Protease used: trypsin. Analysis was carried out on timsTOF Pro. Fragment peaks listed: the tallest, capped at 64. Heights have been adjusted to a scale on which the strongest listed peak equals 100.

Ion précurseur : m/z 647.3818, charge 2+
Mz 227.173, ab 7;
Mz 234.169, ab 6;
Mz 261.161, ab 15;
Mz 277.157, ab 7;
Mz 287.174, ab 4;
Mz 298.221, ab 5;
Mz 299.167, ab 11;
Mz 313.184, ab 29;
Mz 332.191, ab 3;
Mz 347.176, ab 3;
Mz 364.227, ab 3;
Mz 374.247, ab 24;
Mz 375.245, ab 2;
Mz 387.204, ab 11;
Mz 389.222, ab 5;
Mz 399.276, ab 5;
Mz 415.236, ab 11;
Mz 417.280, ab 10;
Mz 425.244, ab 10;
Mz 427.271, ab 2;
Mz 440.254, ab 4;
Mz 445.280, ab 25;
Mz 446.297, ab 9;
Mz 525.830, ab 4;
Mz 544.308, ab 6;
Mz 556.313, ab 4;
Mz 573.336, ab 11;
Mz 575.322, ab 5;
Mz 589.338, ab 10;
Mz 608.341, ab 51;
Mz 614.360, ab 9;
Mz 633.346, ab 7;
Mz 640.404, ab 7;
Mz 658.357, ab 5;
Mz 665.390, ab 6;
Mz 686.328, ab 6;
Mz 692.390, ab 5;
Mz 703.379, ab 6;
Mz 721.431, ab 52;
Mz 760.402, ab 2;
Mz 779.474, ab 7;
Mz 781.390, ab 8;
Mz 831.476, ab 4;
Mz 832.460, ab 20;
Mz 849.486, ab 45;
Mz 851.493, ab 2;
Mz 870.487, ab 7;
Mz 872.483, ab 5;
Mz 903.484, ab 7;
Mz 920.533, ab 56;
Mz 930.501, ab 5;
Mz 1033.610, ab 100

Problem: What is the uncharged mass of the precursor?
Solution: From (m/z − 1.00728) × 2 we get 1292.749 Da.

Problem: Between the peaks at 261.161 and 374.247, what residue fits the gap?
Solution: Observed difference: 113.086. Matching residue: leucine or isoleucine (L/I). Residue mass: 113.084.

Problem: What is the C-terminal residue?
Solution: Residue: lysine (K).

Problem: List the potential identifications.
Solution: FLLAQIYLNAK - very high, 99%

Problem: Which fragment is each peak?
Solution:
- 1033.610: y9
- 920.533: y8
- 721.431: y6
- 608.341: y5
- 849.486: b7
- 445.280: b4
- 374.247: b3
- 832.460: b7-NH3
- 261.161: b2
- 573.336: b5
- 425.244: y7++
- 903.484: y8-NH3
- 277.157: internal-IY
- 831.476: b7-H2O
- 556.313: b5-NH3
- 332.191: y3
- 427.271: b4-H2O